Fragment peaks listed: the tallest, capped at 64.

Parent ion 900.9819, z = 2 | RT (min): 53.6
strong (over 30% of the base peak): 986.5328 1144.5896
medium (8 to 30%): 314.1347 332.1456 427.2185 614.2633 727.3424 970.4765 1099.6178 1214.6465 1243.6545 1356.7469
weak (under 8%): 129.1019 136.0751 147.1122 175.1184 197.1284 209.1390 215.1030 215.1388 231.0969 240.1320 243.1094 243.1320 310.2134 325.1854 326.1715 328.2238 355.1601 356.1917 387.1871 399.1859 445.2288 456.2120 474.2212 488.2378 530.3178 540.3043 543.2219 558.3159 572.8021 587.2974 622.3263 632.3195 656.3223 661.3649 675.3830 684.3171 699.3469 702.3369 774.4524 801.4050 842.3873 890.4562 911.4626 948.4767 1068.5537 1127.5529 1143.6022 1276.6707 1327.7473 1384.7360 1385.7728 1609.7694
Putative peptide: VDTTGLDIPDVC[Carbamidomethyl]AAILK (90%)
Calculated mass: 1799.9339 Da
Mass error: +8.5 ppm
Source protein: Cytidylate kinase (cmk, E6MGB4)
Taxon: Pseudoramibacter alactolyticus
Residues whose order the peaks leave open: V1-D2, P9-D10, C12-L16
Peak annotations: 986.5328: y9, 1214.6465: y11, 1099.6178: y10, 614.2633: int(PDVC[Carbamidomethyl]AA), 1384.7360: y13, 702.3369: b7, 774.4524: y7, 675.3830: y6, 129.1019: y1-H2O, 387.1871: int(TGLD), 587.2974: b6, 684.3171: b7-H2O, 326.1715: int(DIP), 215.1030: b2, 147.1122: y1, 1327.7473: y12, 399.1859: b4-H2O, 543.2219: int(PDVC[Carbamidomethyl]A), 474.2212: b5, 456.2120: b5-H2O

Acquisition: Species in the dataset: Anaerostipes caccae and Pseudoramibacter alactolyticus. Sample details: material: cells; time: mid-exponential phase. The protein sample was treated with trypsin for digestion. Spectra were acquired by HCD fragmentation; the instrument was Q Exactive.